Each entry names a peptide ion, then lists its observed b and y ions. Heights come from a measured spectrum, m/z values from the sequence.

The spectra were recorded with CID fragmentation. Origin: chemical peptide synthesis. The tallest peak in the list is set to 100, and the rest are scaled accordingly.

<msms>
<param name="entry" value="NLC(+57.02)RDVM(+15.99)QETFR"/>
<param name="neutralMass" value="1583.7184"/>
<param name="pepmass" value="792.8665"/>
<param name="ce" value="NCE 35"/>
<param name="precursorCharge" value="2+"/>
<mzs>322.187 379.684 388.165 423.235 463.724 517.231 544.266 552.278 599.288 632.276 659.293 679.303 680.336 705.811 735.845 758.361 827.372 905.397 926.440 1033.455 1041.467 1162.498 1197.568 1263.546 1410.614</mzs>
<intensities>10 6 6 55 26 6 23 13 10 13 100 16 26 13 29 29 13 19 48 10 23 45 6 13 23</intensities>
<label>"y2" "b6^2+" "b3" "y3" "y7^2+" "b8^2+" "b4" "y4" "y9^2+" "b10^2+" "b5" "y10^2+" "y5" "b11^2+" "y11^2+" "b6" "y6" "b7" "y7" "b8" "y8" "b9" "y9" "b10" "b11"</label>
</msms>

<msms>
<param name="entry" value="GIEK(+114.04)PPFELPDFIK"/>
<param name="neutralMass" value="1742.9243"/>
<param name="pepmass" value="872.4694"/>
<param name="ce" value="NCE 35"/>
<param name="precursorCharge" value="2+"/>
<mzs>300.155 407.265 542.293 601.826 619.345 639.346 722.895 732.429 742.875 787.417 799.417 843.959 861.472 883.467 1008.540 1012.510 1105.593 1125.594 1202.646 1337.674 1484.742</mzs>
<intensities>2 2 39 4 11 2 14 7 1 7 2 1 2 1 1 4 6 8 100 1 1</intensities>
<label>"b3" "y3" "b4" "y10^2+" "y5" "b5" "y11^2+" "y6" "b12^2+" "y12^2+" "b13^2+" "y13^2+" "y7" "b7" "y8" "b8" "y9" "b9" "y10" "b11" "b12"</label>
</msms>

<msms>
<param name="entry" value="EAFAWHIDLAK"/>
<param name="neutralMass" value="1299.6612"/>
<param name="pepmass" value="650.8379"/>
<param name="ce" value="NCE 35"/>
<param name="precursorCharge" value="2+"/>
<mzs>201.087 218.150 331.234 348.155 348.706 371.669 419.193 428.211 441.745 446.261 477.264 485.725 542.267 550.798 559.345 577.785 586.317 605.272 696.404 742.331 855.415 882.483 953.520 970.442 1083.526 1100.589 1154.563 1171.626</mzs>
<intensities>7 6 26 11 7 3 6 2 22 30 13 3 9 76 41 13 35 15 100 17 18 88 52 22 12 14 20 4</intensities>
<label>"b2" "y2" "y3" "b3" "y6^2+" "b6^2+" "b4" "b7^2+" "y7^2+" "y4" "y8^2+" "b8^2+" "b9^2+" "y9^2+" "y5" "b10^2+" "y10^2+" "b5" "y6" "b6" "b7" "y7" "y8" "b8" "b9" "y9" "b10" "y10"</label>
</msms>